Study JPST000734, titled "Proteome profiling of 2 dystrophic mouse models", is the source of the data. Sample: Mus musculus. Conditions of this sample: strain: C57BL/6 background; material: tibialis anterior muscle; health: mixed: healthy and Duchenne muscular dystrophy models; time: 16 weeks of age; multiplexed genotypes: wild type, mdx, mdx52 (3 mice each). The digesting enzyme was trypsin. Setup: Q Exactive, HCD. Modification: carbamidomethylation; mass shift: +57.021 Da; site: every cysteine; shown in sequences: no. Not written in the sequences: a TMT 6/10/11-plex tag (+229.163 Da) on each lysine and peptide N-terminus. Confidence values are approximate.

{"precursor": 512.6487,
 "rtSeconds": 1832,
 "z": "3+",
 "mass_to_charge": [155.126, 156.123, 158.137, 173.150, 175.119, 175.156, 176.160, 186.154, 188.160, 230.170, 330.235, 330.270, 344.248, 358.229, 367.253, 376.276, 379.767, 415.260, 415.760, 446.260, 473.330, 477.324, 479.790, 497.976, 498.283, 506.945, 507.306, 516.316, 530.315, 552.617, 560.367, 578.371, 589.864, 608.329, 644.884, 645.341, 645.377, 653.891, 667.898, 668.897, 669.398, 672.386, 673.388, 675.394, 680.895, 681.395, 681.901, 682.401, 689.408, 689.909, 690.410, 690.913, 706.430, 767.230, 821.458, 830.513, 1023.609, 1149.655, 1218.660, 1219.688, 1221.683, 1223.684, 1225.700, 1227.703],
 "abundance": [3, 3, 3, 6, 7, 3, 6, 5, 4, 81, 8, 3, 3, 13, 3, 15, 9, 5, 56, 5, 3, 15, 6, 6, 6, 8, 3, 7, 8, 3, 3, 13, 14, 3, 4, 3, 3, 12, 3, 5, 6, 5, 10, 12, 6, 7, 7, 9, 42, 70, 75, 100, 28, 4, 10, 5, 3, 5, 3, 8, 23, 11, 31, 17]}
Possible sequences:
  QKDQTTK [secure, 99%]
Modified residues: only the fixed ones | Calculated monoisotopic mass: 1534.9287 Da | Protein's organism: Mus musculus | Observed mass: 1534.924 Da | Residues whose order the peaks leave open: none
Ion assignments:
m/z 376.276: y(1)
m/z 477.324: y(2)
m/z 578.371: y(3)
m/z 706.430: y(4)
m/z 821.458: y(5)
m/z 589.864: y(6)^2
m/z 358.229: b(1)
m/z 830.513: b(3)
m/z 415.760: b(3)^2
m/z 479.790: b(4)^2
m/z 530.315: b(5)^2
m/z 560.367: y(3)-H2O
m/z 689.408: y(4)-NH3
m/z 330.235: a(1)
m/z 230.170: intact tag